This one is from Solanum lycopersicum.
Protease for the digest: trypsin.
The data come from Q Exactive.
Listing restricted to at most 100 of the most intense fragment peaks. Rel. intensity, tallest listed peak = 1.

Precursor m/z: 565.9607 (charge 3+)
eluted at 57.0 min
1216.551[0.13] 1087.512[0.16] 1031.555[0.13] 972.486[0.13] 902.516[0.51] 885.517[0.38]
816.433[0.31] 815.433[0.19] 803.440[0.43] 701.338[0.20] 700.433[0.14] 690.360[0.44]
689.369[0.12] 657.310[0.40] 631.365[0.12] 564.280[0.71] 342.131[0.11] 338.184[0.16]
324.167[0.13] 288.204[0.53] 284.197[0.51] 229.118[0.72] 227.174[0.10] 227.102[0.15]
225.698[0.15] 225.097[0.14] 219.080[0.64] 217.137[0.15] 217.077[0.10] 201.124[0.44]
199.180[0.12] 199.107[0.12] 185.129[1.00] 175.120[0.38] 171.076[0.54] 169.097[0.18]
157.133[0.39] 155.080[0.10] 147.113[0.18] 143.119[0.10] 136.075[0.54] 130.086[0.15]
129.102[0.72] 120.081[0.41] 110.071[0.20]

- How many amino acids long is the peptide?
  It contains 15 residues.

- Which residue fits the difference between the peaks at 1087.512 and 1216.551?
  The observed gap, 129.039, agrees with the residue mass of glutamate (E), 129.043.

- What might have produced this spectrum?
  LAVVPEDGTLHPEYR - almost certain

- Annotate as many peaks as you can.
  imm. H 110.07, imm. Y 136.08, a2 157.13, y1 175.12, b2 185.13, b3 284.20, y2 338.18, internal-PED 342.13, y4 564.28, y11^2+ 657.31, y5 701.34, y8 972.49, y9 1087.51, y10 1216.55

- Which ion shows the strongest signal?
  It is b2 at m/z 185.129: the first 2 residues (LA), charge 1+.

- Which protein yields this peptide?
  indole-3-acetaldehyde oxidase (A0A3Q7J0Q1), residues 2576 to 2590 (other genes whose proteins hold it: 4).

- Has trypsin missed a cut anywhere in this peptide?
  Count: 0.